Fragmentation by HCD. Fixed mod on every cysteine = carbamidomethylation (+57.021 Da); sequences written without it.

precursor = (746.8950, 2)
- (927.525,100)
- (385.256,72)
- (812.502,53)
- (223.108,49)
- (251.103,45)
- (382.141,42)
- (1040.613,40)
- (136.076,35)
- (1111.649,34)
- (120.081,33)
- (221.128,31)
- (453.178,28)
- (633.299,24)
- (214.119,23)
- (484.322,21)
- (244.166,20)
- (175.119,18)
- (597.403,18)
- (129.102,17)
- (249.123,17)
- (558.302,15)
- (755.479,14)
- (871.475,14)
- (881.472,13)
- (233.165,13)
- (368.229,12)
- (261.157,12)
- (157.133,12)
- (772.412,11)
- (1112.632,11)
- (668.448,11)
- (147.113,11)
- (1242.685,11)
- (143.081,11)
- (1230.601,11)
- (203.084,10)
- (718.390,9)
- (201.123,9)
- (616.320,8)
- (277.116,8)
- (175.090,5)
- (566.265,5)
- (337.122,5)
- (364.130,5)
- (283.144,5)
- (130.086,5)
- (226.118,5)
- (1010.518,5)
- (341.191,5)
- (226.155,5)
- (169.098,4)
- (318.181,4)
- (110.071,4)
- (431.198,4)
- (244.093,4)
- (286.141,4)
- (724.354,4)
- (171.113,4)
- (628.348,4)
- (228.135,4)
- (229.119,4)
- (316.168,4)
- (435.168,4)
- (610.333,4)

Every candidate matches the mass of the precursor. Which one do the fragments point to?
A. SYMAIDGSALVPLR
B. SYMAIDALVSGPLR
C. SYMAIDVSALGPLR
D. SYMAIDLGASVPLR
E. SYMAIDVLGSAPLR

A, namely SYMAIDGSALVPLR. Matching b and y ions: 15 for A, 11 for B, 11 for C, 12 for D and 11 for E.

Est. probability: 99%
Annotation:
y9: 927.53
y3: 385.26
y8: 812.50
a2: 223.11
b2: 251.10
b3: 382.14
y10: 1040.61
immonium Y: 136.08
y11: 1111.65
b4: 453.18
y4: 484.32
y1: 175.12
y5: 597.40
y7: 755.48
y3-NH3: 368.23
y6: 668.45
y12: 1242.69
int MA: 203.08
int ID-CO: 201.12
int MA-CO: 175.09
b5: 566.27
b3-H2O: 364.13
int MAID: 431.20
int IDG: 286.14
int ID: 229.12
int MAI: 316.17
b4-H2O: 435.17